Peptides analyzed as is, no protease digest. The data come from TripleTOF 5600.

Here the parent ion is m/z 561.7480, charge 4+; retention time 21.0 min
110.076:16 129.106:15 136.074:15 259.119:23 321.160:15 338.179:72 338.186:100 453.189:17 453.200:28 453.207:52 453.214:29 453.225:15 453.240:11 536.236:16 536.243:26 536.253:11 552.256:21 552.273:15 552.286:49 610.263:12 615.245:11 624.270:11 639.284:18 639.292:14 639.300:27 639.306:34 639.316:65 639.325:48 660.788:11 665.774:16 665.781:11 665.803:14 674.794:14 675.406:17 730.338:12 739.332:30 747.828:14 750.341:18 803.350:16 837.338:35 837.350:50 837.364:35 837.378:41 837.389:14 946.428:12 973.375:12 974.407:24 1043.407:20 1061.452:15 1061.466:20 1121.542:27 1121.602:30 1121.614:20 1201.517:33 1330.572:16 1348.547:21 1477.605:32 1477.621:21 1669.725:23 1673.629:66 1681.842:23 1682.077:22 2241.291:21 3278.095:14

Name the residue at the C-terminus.
R, arginine.

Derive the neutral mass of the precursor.
Multiplying (m/z − 1.00728) by 4 gives a neutral mass of 2242.963 Da.

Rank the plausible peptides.
YRTDWDHSWTEQSVDYR
Assignment confidence: very strong
Lower-ranked matches: none found

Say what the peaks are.
imm. Y at 136.074, y2-17 at 321.160, y2 at 338.179, y3 at 453.207, b4 at 536.243, y4 at 552.273, b9^2 at 624.270, y5 at 639.306, b10-18^2 at 665.781, b10^2 at 674.794, y6-17 at 750.341, b12^2 at 803.350, b6 at 837.350, b7 at 974.407, b8 at 1061.452, b10-18 at 1330.572, b10 at 1348.547, b11 at 1477.621

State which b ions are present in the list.
b4, b6, b7, b8, b9, b10, b11 and b12.